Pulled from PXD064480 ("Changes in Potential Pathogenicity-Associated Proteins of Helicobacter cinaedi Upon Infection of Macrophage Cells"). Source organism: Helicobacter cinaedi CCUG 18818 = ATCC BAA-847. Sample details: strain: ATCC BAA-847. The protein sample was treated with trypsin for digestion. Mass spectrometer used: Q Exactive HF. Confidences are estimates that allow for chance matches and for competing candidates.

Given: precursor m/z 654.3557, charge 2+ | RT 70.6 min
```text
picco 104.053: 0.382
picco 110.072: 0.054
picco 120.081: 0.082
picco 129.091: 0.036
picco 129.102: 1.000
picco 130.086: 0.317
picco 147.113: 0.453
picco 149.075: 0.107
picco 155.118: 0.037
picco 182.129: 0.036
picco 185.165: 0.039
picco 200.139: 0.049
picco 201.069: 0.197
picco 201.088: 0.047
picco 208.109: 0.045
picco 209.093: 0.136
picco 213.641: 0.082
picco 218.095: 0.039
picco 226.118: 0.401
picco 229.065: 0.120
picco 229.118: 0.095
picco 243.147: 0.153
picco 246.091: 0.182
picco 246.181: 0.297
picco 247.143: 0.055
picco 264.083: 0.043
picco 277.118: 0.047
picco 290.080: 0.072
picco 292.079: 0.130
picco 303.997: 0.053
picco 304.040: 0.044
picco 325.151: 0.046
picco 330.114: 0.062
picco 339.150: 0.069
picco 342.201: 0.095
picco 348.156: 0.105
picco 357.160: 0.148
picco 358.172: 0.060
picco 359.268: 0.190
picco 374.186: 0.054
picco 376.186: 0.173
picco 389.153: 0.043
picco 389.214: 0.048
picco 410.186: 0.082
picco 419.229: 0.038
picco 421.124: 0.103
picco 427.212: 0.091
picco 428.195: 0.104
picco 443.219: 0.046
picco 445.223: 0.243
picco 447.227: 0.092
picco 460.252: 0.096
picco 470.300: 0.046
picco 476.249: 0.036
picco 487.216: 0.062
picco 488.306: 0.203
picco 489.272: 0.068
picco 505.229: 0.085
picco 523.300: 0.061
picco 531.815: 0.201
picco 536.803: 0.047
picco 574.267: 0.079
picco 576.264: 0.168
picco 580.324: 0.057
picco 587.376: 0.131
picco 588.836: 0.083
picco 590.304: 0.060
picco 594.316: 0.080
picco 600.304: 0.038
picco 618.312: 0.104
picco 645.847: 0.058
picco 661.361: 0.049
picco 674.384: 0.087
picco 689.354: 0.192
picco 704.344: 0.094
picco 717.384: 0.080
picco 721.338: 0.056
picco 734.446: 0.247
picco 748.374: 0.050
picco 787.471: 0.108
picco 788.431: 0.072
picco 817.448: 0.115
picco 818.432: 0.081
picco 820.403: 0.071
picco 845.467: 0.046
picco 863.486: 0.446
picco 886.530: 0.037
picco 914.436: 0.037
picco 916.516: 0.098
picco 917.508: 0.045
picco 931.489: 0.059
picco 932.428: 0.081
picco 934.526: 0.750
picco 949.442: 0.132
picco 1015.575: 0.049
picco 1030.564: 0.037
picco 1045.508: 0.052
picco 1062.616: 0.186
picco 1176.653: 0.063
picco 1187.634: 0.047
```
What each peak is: 104.05 imm(M) | 120.08 imm(F) | 129.10 y1-H2O | 130.09 y1-NH3 | 147.11 y1 | 200.14 int. KA | 201.09 int. AE | 218.10 a2 | 229.07 b2-NH3 | 229.12 int. VE | 243.15 int. NK | 246.09 b2 | 246.18 y2 | 247.14 int. FV | 277.12 int. EF | 342.20 int. VEL | 348.16 int. AEF | 357.16 b3-NH3 | 359.27 y3 | 374.19 b3 | 376.19 int. EFV | 427.21 b4-H2O | 428.20 b4-NH3 | 445.22 b4 | 447.23 int. AEFV | 470.30 y4-H2O | 476.25 int. KAEF | 488.31 y4 | 489.27 int. FVEL | 505.23 int. EFVE | 523.30 y9-NH3²⁺ | 531.82 y9²⁺ | 574.27 b5 | 580.32 y10-NH3²⁺ | 587.38 y5 | 588.84 y10²⁺ | 645.85 prec-NH3²⁺ | 721.34 b6 | 734.45 y6 | 820.40 b7 | 845.47 y7-H2O | 863.49 y7 | 916.52 y8-H2O | 917.51 y8-NH3 | 932.43 b8-NH3 | 934.53 y8 | 949.44 b8 | 1045.51 b9-NH3 | 1062.62 y9 | 1176.65 y10
Peptide: MNKAEFVELVK
Confidence: 99%
Modified residues: none | Monoisotopic mass: 1306.6955 Da | Matched intensity: 67% | Cleavages seen: 10 of 10 | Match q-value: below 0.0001